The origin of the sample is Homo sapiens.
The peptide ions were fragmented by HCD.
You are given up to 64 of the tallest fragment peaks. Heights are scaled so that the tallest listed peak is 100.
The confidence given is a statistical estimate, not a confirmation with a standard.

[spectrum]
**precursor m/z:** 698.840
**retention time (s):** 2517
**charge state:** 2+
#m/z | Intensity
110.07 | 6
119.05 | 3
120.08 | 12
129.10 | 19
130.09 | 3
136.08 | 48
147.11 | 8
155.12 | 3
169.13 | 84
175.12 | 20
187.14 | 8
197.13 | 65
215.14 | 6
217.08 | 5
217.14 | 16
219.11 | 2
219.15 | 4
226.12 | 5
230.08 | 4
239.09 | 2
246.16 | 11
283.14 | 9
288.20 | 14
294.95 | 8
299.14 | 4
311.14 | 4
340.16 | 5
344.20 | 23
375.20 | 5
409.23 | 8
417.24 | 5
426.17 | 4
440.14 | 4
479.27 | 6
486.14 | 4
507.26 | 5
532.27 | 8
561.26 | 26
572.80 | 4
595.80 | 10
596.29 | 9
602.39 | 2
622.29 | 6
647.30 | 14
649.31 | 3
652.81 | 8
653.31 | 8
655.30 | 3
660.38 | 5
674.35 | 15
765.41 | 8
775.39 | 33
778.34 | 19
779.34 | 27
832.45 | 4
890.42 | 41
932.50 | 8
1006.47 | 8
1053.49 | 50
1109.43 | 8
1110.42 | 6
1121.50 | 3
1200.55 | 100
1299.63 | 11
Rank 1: PVFYDTLGEEAR, 99%
Modifications: none
Monoisotopic mass: 1395.6670 Da
Explained intensity: 67%
Bonds covered: 10 of 11
From protein: MAX gene-associated protein (MGA, Q8IWI9)
Organism: Homo sapiens
What each peak is: 175.12 [y1 +R] | 246.16 [y2 +A] | 375.20 [y3 +E] | 561.26 [y5 +GE] | 674.35 [y6 +L] | 775.39 [y7 +T] | 890.42 [y8 +D] | 1053.49 [y9 +Y] | 1200.55 [y10 +F] | 1299.63 [y11 +V] | 197.13 [b2 +PV] | 344.20 [b3 +F] | 507.26 [b4 +Y] | 622.29 [b5 +D] | 169.13 [a2] | 479.27 [a4] | 187.14 [internal TL-28] | 215.14 [internal TL] | 217.08 [internal DT] | 283.14 [internal FY-28] | 311.14 [internal FY] | 426.17 [internal FYD] | 120.08 [immonium F] | 136.08 [immonium Y]